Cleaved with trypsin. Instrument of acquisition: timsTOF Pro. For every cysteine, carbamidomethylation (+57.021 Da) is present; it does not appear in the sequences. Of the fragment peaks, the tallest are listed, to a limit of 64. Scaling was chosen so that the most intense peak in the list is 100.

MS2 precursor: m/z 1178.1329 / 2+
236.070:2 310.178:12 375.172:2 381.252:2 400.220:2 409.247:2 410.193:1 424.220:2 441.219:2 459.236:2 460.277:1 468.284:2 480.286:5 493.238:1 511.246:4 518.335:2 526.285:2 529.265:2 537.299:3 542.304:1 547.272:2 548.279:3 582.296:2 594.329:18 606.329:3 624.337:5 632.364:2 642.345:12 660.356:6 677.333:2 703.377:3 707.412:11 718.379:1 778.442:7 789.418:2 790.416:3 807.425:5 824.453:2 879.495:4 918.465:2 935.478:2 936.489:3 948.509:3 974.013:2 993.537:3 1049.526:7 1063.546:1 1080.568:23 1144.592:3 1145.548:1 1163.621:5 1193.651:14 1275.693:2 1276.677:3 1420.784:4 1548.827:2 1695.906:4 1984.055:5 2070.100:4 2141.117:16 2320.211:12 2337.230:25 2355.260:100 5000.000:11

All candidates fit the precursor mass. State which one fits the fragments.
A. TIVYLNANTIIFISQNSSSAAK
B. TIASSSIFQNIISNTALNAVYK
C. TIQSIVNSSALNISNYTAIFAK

Option: B; peptide: TIASSSIFQNIISNTALNAVYK. b and y ions matched: 1 for A, 22 for B and 1 for C.

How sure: confident
Labelled peaks: {"y2+ +YK": 310.178, "y3+ +V": 409.247, "y4+ +A": 480.286, "y5+ +N": 594.329, "y6+ +L": 707.412, "y7+ +A": 778.442, "y8+ +T": 879.495, "y9+ +N": 993.537, "y10+ +S": 1080.568, "y11+ +I": 1193.651, "y13+ +NI": 1420.784, "y14+ +Q": 1548.827, "y15+ +F": 1695.906, "y17++ +SI": 948.509, "y19+ +SS": 2070.100, "y20+ +A": 2141.117, "b6+": 547.272, "b7+ +I": 660.356, "b8+ +F": 807.425, "b9+ +Q": 935.478, "b10+ +N": 1049.526, "b12+ +II": 1275.693, "y10-NH3+": 1063.546, "b6-H2O+": 529.265, "b7-H2O+": 642.345, "b8-H2O+": 789.418, "b9-NH3+": 918.465, "b11-H2O+": 1144.592, "a7+": 632.364, "prec+": 2355.260, "int(NTAL)": 400.220}